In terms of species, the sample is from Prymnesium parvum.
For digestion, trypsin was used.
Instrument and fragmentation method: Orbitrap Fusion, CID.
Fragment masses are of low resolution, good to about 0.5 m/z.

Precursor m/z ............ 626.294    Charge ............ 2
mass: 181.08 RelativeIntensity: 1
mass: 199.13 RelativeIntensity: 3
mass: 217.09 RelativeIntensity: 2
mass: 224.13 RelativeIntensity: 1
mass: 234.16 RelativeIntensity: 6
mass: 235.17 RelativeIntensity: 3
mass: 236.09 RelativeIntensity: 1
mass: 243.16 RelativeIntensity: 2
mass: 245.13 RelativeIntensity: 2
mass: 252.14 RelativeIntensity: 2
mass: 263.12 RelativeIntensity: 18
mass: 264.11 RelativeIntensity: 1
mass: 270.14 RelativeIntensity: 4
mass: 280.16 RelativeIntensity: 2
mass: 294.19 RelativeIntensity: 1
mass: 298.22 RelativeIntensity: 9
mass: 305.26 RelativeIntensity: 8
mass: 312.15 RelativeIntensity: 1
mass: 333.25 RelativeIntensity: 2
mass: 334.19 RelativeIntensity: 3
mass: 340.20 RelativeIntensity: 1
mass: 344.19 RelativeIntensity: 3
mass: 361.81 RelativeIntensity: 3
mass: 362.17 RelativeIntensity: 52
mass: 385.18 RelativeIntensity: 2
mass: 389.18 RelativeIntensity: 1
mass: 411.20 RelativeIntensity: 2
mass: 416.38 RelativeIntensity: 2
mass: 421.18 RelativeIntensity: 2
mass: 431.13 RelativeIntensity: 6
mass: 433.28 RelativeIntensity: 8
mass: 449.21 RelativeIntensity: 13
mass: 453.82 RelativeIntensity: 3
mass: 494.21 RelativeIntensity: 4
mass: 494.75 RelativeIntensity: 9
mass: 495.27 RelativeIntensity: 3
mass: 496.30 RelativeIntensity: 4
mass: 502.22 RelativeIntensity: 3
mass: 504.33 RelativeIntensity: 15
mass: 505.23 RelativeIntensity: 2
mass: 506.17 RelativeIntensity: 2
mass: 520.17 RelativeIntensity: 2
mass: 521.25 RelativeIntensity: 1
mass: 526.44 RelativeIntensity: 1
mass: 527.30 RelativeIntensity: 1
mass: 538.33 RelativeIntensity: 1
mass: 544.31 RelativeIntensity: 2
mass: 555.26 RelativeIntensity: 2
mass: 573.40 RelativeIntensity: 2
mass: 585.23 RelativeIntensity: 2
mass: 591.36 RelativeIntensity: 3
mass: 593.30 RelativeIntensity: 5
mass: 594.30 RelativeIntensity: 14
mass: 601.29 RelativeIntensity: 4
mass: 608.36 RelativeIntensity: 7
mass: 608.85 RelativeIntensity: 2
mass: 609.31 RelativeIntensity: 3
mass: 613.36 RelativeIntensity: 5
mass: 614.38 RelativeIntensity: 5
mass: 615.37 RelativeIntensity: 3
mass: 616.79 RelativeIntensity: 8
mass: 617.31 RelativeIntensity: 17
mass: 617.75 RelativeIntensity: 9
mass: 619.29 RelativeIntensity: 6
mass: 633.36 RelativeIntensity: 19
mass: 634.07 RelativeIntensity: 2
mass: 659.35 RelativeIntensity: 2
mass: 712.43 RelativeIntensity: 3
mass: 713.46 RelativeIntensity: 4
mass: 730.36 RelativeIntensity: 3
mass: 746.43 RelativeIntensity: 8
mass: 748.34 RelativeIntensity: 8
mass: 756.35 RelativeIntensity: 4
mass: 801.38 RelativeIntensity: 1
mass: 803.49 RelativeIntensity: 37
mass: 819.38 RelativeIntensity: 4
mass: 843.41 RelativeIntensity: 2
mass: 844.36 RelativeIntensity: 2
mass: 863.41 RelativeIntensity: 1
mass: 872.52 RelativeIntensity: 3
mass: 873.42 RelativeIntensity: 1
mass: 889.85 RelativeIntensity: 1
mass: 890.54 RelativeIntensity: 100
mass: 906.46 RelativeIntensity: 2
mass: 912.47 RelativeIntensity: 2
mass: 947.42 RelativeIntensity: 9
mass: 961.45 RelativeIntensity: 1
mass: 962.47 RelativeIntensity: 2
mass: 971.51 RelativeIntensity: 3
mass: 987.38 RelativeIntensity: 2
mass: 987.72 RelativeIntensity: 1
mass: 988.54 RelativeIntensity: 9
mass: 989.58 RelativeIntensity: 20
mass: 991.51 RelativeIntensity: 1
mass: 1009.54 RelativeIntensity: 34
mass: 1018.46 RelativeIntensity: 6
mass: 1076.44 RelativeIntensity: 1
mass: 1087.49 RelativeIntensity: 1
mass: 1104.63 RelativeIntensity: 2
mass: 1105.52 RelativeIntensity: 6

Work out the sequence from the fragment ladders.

The uncharged mass of the precursor at m/z 626.294 (2+) is 1250.573 Da.

y ions, from the C-terminus, starting at water plus a proton (19.018):
y2 234.16: +215.14 = a gap (could be K/Q + S, or N + T, in either order)
y3 305.26: +71.10 = A
y4 433.28: +128.02 = K/Q
y5 504.33: +71.05 = A
y6 633.36: +129.03 = E
y7 746.43: +113.07 = L/I
y8 803.49: +57.06 = G
y9 890.54: +87.05 = S
y10 989.58: +99.04 = V
Remaining mass between the last y ion and MH+: 262.00 = a gap (could be D + F, or D + M(+15.99), or M + M, or V + Y, in either order)

b fragments, read from the N-terminus, starting with one proton (1.007):
b2 263.12: +262.11 = a gap (could be D + F, or D + M(+15.99), or M + M, or V + Y, in either order)
b3 362.17: +99.05 = V
b4 449.21: +87.04 = S
b6 619.29: +170.08 = a gap (could be A + V, or G + L/I, in either order)
b7 748.34: +129.05 = E
b8 819.38: +71.04 = A
b9 947.42: +128.04 = K/Q
b10 1018.46: +71.04 = A
b11 1105.52: +87.06 = S
Last b ion to MH+ minus water: 128.05 = K/Q

The steps fix <262.11>VSGLEA(K/Q)AS(K/Q), where a mass stands for residues that they leave open. L stands for leucine or isoleucine, which have the same mass.

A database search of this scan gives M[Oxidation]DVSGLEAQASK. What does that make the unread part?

262.11 Da is M[Oxidation]D, whose residues add up to 262.062.
The whole peptide comes to 1250.581 Da, against 1250.573 measured.

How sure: 99%
Fragment annotation: 234.16: y2; 245.13: b2-H2O; 263.12: b2; 305.26: y3; 334.19: a3; 344.19: b3-H2O; 362.17: b3; 431.13: b4-H2O; 433.28: y4; 449.21: b4; 504.33: y5; 505.23: y5 13C; 591.36: a6; 601.29: b6-H2O; 617.31: precursor-H2O++; 619.29: b6; 633.36: y6; 730.36: b7-H2O; 746.43: y7; 748.34: b7; 803.49: y8; 819.38: b8; 872.52: y9-H2O; 873.42: y9-H2O 13C; 890.54: y9; 947.42: b9; 971.51: y10-H2O; 989.58: y10; 1018.46: b10; 1105.52: b11